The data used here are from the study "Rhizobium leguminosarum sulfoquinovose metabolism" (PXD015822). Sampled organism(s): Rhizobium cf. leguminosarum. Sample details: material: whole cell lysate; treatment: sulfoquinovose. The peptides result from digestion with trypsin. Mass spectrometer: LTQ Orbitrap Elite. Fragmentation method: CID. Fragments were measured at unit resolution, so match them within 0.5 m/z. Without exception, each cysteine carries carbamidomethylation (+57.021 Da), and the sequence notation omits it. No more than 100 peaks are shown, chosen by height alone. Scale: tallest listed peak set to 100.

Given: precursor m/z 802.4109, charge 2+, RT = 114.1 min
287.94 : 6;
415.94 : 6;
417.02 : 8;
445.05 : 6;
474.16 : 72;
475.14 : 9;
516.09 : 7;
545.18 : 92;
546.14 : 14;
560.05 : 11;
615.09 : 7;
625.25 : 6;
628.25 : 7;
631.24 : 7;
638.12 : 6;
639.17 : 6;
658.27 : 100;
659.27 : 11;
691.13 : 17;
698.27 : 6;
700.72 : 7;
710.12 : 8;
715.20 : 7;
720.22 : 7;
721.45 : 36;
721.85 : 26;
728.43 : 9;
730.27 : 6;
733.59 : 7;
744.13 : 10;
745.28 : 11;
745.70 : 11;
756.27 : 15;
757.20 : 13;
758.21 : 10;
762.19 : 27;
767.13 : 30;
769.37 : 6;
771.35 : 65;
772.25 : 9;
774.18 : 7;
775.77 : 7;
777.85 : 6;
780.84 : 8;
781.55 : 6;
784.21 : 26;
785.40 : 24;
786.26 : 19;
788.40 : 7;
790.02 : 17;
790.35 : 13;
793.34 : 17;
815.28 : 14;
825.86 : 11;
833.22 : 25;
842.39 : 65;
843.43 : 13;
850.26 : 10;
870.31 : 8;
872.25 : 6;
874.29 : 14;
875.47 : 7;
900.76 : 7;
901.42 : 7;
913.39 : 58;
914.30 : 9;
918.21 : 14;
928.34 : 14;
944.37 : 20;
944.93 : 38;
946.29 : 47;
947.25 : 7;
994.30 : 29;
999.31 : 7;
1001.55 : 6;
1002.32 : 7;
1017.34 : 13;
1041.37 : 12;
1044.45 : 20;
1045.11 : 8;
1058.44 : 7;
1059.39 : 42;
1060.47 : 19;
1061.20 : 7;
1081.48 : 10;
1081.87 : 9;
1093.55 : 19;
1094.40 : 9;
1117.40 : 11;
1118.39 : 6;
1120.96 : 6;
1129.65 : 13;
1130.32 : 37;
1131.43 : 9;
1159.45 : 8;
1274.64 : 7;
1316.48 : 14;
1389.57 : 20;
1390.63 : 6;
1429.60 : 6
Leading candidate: ITDDDMAAIIAWLR (fairly confident, 90%); else ITDDDMAALIAWLR (doubtful, 10%)
Modified residues: none; Elemental formula: C71H114N18O22S; Calculated mass: 1602.8076 Da; Explained intensity: 57%; Cleavages seen: 13 of 13; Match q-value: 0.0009; Observed mass: 1602.807 Da; Peptide ends: one end was not made by the enzyme; Residues the ladder does not order: none
Fragment assignments for the first candidate: 658.27 -> y(5) | 545.18 -> y(4) | 474.16 -> y(3) | 771.35 -> y(6) | 842.39 -> y(7) | 913.39 -> y(8) | 946.29 -> b(9) | 1059.39 -> b(10) | 1130.32 -> b(11) | 762.19 -> b(7) | 833.22 -> b(8) | 1389.57 -> y(12) | 1044.45 -> y(9) | 1060.47 -> b(10)+i | 691.13 -> b(6) | 793.34 -> prec-18^2 | 815.28 -> b(8)-18 | 928.34 -> b(9)-18 | 546.14 -> y(4)+i | 1316.48 -> b(12) | 843.43 -> y(7)+i | 1041.37 -> b(10)-18 | 659.27 -> y(5)+i | 745.70 -> y(13)^2 | 560.05 -> b(5) | 744.13 -> b(7)-18 | 772.25 -> y(6)+i | 475.14 -> y(3)+i | 1131.43 -> b(11)+i | 914.30 -> y(8)+i | 1159.45 -> y(10) | 417.02 -> a(4) | 947.25 -> b(9)+i | 1274.64 -> y(11) | 1390.63 -> y(12)+i | 1429.60 -> b(13) | 287.94 -> y(2) | 445.05 -> b(4)